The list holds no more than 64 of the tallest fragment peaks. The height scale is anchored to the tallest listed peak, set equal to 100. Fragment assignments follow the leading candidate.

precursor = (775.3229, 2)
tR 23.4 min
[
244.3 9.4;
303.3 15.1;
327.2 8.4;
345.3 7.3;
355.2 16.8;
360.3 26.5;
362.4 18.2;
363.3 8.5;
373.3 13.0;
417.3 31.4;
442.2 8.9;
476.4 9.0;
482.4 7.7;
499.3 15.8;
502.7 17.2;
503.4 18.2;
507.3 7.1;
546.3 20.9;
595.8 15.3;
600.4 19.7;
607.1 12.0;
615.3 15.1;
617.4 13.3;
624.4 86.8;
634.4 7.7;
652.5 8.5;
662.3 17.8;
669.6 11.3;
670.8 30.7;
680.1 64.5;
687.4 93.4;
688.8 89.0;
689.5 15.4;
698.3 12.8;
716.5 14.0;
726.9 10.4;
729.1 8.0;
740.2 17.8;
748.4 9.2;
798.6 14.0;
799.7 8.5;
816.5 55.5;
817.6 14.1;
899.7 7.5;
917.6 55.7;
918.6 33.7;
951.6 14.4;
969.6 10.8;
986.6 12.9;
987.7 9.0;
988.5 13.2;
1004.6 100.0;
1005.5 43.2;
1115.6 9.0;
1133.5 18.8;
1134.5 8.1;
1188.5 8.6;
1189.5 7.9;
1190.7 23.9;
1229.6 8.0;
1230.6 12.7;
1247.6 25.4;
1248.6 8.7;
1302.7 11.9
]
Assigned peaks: 362.4 y3, 499.3 y4, 600.4 y5, 687.4 y6, 816.5 y7, 917.6 y8, 1004.6 y9, 1133.5 y10, 1190.7 y11, 595.8 y11++, 1247.6 y12, 624.4 y12++, 688.8 y13++, 303.3 b2, 360.3 b3, 417.3 b4, 546.3 b5, 1188.5 b11, 1302.7 b12, 345.3 y3-NH3, 482.4 y4-NH3, 899.7 y8-H2O, 986.6 y9-H2O, 1115.6 y10-H2O, 1229.6 y12-H2O, 1230.6 y12-NH3, 680.1 y13-H2O++, 615.3 b6-H2O, 716.5 b7-H2O, 817.6 y7 13C, 918.6 y8 13C, 987.7 y9-H2O 13C, 1005.5 y9 13C, 1134.5 y10 13C, 1189.5 b11 13C, 1248.6 y12 13C
Interpretation: [Acetyl]-MEGGESTESTHNTK
Conf.: secure, 99%
Theoretical neutral mass: 1548.6362 Da
Explained intensity: 74%
Backbone bonds with an ion: 12 of 13
Protein match: Period circadian protein (per, P07663)
Position in protein: 1-14
Organism: Drosophila melanogaster
Measured neutral mass: 1548.631 Da
Residues whose order the peaks leave open: T13-K14

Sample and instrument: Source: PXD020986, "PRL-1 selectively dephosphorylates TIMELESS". Taxon: Drosophila melanogaster. tagged TIM or PER with kinases, plus PRL-1 or PRL-1 dsRNA. Sample conditions: strain: S2; material: cells, immunoprecipitated gel band. The proteins underwent trypsin digestion. MS/MS on LTQ Orbitrap Elite, fragmentation by CID. MS2 resolution: low (0.5 m/z tolerance).